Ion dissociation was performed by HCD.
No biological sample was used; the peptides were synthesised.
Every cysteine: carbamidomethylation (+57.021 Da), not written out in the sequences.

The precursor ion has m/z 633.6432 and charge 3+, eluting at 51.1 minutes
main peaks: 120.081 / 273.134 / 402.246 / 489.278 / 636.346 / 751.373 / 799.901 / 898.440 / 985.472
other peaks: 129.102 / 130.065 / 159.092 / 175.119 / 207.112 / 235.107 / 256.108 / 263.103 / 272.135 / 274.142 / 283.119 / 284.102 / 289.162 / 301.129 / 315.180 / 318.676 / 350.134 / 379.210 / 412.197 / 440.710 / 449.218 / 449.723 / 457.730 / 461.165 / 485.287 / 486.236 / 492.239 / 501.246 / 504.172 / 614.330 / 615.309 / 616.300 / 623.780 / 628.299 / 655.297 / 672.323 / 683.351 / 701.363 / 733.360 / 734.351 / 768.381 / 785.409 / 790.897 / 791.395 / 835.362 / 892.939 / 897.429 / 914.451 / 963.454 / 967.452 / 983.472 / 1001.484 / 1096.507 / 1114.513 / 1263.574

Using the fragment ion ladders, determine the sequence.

The neutral mass of the precursor (m/z 633.6432, 3+) is 1897.908 Da.

y series, read from the C-terminus, starting from water plus a proton (19.018):
y1 175.119: +156.101 = R
y2 289.162: +114.043 = N
y3 402.246: +113.084 = L/I
y4 489.278: +87.032 = S
y5 636.346: +147.068 = F
y6 751.373: +115.027 = D
y7 898.440: +147.067 = F
y8 985.472: +87.032 = S
y9 1114.513: +129.041 = E
The gap from the last y ion to the whole peptide (MH+) is 784.40, which corresponds to a gap, left open

b-ion ladder, read starting at the N-terminus, from a single proton (1.007):
b2 301.129: +300.122 = a gap that could be H + Y, or N + W
b4 615.309: +314.180 = a gap that could be K + W
b5 672.323: +57.014 = G
b6 785.409: +113.086 = L/I
b7 914.451: +129.042 = E
b8 1001.484: +87.033 = S
b10 1263.574: +262.090 = a gap that could be D + F, or M + M

Putting the steps together: <gap 300.122><gap 314.180>GLESFDFSLNR. This is not a full sequence. L is written for L/I.

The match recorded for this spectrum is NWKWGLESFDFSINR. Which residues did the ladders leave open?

NW weighs 300.122, for the gap of 300.122.
KW weighs 314.174, for the gap of 314.180.
The whole peptide comes to 1897.911 Da, against 1897.908 measured.

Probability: 99%
Explained peaks:
* 120.081 = immonium F
* 159.092 = immonium W
* 175.119 = y(1)
* 207.112 = int. SF-28
* 235.107 = int. SF
* 263.103 = int. FD
* 272.135 = y(2)-17
* 273.134 = a(2)
* 283.119 = b(2)-18
* 284.102 = b(2)-17
* 289.162 = y(2)
* 301.129 = b(2)
* 315.180 = int. WK
* 318.676 = y(5)^2
* 350.134 = int. SFD
* 402.246 = y(3)
* 412.197 = b(3)-17
* 449.218 = b(7)-17^2
* 449.723 = y(7)^2
* 457.730 = b(7)^2
* 485.287 = int. KWGL
* 486.236 = int. WGLE
* 489.278 = y(4)
* 492.239 = b(8)-18^2
* 501.246 = b(8)^2
* 615.309 = b(4)
* 623.780 = b(10)-17^2
* 636.346 = y(5)
* 655.297 = b(5)-17
* 672.323 = b(5)
* 733.360 = y(6)-18
* 734.351 = y(6)-17
* 751.373 = y(6)
* 768.381 = b(6)-17
* 785.409 = b(6)
* 790.897 = y(13)-18^2
* 791.395 = y(13)-17^2
* 799.901 = y(13)^2
* 892.939 = y(14)^2
* 897.429 = b(7)-17
* 898.440 = y(7)
* 914.451 = b(7)
* 983.472 = b(8)-18
* 985.472 = y(8)
* 1001.484 = b(8)
* 1096.507 = y(9)-18
* 1114.513 = y(9)
* 1263.574 = b(10)